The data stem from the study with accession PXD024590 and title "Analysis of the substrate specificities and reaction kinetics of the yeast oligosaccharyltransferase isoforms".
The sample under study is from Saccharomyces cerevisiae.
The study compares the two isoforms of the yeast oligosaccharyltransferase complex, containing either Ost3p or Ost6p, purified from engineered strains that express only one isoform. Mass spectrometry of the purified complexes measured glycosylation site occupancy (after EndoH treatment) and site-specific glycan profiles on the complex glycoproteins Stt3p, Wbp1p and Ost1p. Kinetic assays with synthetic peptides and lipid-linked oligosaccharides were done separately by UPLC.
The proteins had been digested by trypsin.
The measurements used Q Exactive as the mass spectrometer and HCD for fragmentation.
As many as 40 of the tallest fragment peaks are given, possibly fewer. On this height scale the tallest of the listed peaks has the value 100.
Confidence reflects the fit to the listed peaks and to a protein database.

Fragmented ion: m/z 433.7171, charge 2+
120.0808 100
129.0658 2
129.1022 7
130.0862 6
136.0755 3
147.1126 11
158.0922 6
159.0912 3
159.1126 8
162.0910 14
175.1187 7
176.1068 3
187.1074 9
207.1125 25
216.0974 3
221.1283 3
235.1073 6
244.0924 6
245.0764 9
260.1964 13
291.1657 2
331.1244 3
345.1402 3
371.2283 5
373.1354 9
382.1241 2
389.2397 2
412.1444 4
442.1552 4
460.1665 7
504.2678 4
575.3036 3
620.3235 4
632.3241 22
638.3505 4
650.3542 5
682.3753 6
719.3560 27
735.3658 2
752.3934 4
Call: FSGADEIK
Reliability: high, 99%
Chemical formula: C38H59N9O14 | Calculated monoisotopic mass: 865.4181 Da | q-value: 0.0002 | Protein match: S-adenosyl-L-methionine-dependent tRNA 4-demethylwyosine synthase (TYW1, Q08960) | Protein's organism: Saccharomyces cerevisiae | Precursor neutral mass: 865.420 Da | Stretches of unproven order: none
Fragment matches: {"147.1126": "y1", "260.1964": "y2", "389.2397": "y3", "504.2678": "y4", "575.3036": "y5", "632.3241": "y6", "719.3560": "y7", "235.1073": "b2", "129.1022": "y1-H2O", "130.0862": "y1-NH3", "371.2283": "y3-H2O", "207.1125": "a2", "129.0658": "int. GA", "216.0974": "int. SGA", "244.0924": "int. GAD", "245.0764": "int. DE", "331.1244": "int. SGAD", "373.1354": "int. GADE", "120.0808": "imm. F"}